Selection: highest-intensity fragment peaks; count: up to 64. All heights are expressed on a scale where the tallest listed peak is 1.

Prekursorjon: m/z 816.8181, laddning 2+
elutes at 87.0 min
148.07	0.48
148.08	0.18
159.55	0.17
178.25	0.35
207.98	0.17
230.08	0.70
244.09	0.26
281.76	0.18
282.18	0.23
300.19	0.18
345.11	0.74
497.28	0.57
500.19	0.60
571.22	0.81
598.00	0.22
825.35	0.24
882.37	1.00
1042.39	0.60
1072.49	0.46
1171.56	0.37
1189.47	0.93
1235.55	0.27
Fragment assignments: 825.35 = y6; 882.37 = y7 +G; 1042.39 = y8 +C[+57.0215]; 1189.47 = y9 +F; 230.08 = b2 +ND; 345.11 = b3 +D
Top hit: NDDVFC[+57.0215]GPC[+57.0215]YEEK
Estimated confidence: 99%
Mods: carbamidomethylation on C6 and carbamidomethylation on C9; Elemental formula: C68H97N17O26S2; Mass error: -1.0 ppm; Matched intensity: 43%; Source protein: Protein espinas (lim-9, A0A0K3AQM0); Protein positions: 653-665; Organism: Caenorhabditis elegans

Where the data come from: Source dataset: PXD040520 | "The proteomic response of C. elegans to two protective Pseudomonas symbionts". This sample is of Caenorhabditis elegans origin. The sample: material: whole body; genotype: wild type; treatment: Pseudomonas lurida MYb11; time: 12 h post L4 (young adult); medium: peptone-free medium plates. Digested with trypsin. The spectra come from Orbitrap Fusion Lumos, and fragmentation was by HCD.